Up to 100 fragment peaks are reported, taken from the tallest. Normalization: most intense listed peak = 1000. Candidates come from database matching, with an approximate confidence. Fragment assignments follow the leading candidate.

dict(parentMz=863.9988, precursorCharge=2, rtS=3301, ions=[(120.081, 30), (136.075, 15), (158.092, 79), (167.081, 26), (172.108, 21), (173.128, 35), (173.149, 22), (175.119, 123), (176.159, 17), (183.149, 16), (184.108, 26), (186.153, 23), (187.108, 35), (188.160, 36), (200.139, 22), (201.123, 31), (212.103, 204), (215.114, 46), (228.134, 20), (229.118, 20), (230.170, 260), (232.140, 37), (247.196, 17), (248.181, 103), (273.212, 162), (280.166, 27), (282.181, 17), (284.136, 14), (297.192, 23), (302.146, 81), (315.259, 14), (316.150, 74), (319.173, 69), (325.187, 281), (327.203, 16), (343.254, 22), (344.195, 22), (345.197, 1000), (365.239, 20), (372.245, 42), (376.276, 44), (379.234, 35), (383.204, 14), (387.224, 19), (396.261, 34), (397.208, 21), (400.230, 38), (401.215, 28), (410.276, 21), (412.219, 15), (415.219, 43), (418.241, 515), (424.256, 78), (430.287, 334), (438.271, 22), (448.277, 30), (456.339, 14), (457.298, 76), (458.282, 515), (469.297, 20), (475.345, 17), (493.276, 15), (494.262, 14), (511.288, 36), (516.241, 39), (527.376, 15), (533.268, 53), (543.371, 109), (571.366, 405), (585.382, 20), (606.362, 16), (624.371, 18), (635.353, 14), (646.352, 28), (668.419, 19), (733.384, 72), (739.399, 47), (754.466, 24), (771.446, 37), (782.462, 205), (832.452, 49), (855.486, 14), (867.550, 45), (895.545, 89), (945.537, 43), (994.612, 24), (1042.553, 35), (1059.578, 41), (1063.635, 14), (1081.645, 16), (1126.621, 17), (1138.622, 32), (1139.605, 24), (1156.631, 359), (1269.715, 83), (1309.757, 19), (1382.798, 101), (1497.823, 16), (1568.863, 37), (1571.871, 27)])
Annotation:
y1+ 175.12
y2+ 232.14
y3+ 319.17
y4+ 418.24
y5+ 533.27
y6+ 646.35
y7+ 733.38
y8+ 832.45
y9+ 945.54
y10+ 1059.58
y11+ 1156.63
y12+ 1269.72
y13+ 1382.80
b1+ 345.20
b2+ 458.28
b3+ 571.37
b4+ 668.42
b5+ 782.46
b6+ 895.55
b7+ 994.61
b8+ 1081.65
b10+ 1309.76
y1-NH3+ 158.09
y2-NH3+ 215.11
y3-NH3+ 302.15
y4-H2O+ 400.23
y4-NH3+ 401.22
y5-NH3+ 516.24
y10-NH3+ 1042.55
y11-H2O+ 1138.62
y11-NH3+ 1139.61
b8-H2O+ 1063.64
a2+ 430.29
a3+ 543.37
a5+ 754.47
a6+ 867.55
prec-NH3++ 855.49
internal-SL-CO 173.13
internal-PN-CO 184.11
internal-VS 187.11
internal-NL-CO 200.14
internal-SL 201.12
internal-PN 212.10
internal-NL 228.13
internal-LD 229.12
internal-SLD 316.15
internal-LPN 325.19
internal-NLV 327.20
internal-VSLD 415.22
internal-PNLV 424.26
internal-ILPN 438.27
internal-PNLVS 511.29
internal-PNLVSL 624.37
whole tag 230.17
Ranking:
1. (+229.16)-DILPNLVSLDVSGR	firm
Modifications: a TMT 6/10/11-plex tag on the N-terminus; Calculated mass: 1725.9828 Da; Bonds covered: 13 of 13; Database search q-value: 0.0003; Observed mass: 1725.983 Da

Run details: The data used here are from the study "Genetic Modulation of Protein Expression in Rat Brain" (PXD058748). The material is from Rattus norvegicus. The proteins were cleaved with trypsin. Fragmentation: HCD; instrument: Orbitrap Fusion.